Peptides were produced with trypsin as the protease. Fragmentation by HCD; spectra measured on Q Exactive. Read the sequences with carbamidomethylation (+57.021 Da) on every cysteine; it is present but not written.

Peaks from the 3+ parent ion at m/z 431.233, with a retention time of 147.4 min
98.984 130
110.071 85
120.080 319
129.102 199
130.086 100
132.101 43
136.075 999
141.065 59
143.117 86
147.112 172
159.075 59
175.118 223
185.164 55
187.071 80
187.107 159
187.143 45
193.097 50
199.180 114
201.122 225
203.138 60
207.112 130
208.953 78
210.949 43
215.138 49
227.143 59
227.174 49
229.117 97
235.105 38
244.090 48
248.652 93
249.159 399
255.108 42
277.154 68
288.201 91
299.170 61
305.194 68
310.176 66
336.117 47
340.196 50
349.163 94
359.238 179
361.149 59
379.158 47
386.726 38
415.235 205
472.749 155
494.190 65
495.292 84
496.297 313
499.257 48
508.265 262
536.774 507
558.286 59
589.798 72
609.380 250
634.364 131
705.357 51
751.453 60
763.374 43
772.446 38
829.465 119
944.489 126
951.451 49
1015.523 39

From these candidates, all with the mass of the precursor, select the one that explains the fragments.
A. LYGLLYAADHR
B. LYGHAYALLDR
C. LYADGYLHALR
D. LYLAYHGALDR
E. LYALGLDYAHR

C (LYADGYLHALR). b and y ions that find a matching peak: 5 for A, 5 for B, 17 for C, 5 for D and 7 for E.

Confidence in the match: 99%
Peaks accounted for: y1 at 175.12, y2 at 288.20, y3 at 359.24, y4 at 496.30, y4 2+ at 248.65, y5 at 609.38, y5 2+ at 305.19, y6 at 772.45, y6 2+ at 386.73, y7 at 829.47, y7 2+ at 415.24, y8 at 944.49, y8 2+ at 472.75, y9 at 1015.52, y9 2+ at 508.27, y10 2+ at 589.80, b2 at 277.15, y9-H2O 2+ at 499.26, a2 at 249.16, internal-AD-CO at 159.08, internal-AD at 187.07, internal-YA-CO at 207.11, internal-YA at 235.11, internal-ADG at 244.09, internal-DGY at 336.12, imm H at 110.07, imm Y at 136.08